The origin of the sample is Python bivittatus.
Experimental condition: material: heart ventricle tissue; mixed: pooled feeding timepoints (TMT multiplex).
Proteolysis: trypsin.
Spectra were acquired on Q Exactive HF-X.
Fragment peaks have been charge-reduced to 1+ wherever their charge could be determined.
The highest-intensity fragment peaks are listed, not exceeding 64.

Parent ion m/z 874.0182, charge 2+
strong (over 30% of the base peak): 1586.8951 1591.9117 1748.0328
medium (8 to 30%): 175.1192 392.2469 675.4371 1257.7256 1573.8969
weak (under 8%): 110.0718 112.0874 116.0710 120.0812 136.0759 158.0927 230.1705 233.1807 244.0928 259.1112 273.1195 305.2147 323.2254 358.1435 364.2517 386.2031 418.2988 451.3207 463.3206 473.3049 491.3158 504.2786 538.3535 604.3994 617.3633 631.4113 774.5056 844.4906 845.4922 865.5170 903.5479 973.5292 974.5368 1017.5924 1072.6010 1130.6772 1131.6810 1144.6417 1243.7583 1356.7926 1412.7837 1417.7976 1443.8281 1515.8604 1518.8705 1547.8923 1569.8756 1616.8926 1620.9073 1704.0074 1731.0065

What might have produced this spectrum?
- [TMTpro]-SVLAVENILTLDR	99%

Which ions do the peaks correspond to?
{"y(1)": 175.1192, "b(4)": 675.4371, "b(1)": 392.2469, "b(3)": 604.3994, "b(7)": 1017.5924, "b(2)": 491.3158, "b(5)": 774.5056, "y(9)": 1072.6010, "whole tag": 305.2147, "b(6)": 903.5479, "y(7) iso1": 845.4922, "y(7)": 844.4906, "a(2)": 463.3206, "b(8)": 1130.6772, "y(4)": 504.2786, "y(5)": 617.3633, "a(1)": 364.2517, "b(9)": 1243.7583, "b(2)-H2O": 473.3049, "y(2)-NH3": 273.1195, "y(1)-NH3": 158.0927, "y(8)": 973.5292, "imm R-NH3": 112.0874, "y(3)-NH3": 386.2031}

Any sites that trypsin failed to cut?
Missed sites: 0.

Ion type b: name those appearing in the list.
b1, b2, b3, b4, b5, b6, b7, b8 and b9.

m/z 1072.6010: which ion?
The peak at m/z 1072.6010 belongs to y(9), i.e. the last 9 residues (VENILTLDR), charge 1+.

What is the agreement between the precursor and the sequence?
By calculation the m/z is 874.0179, which means an error of +0.4 ppm.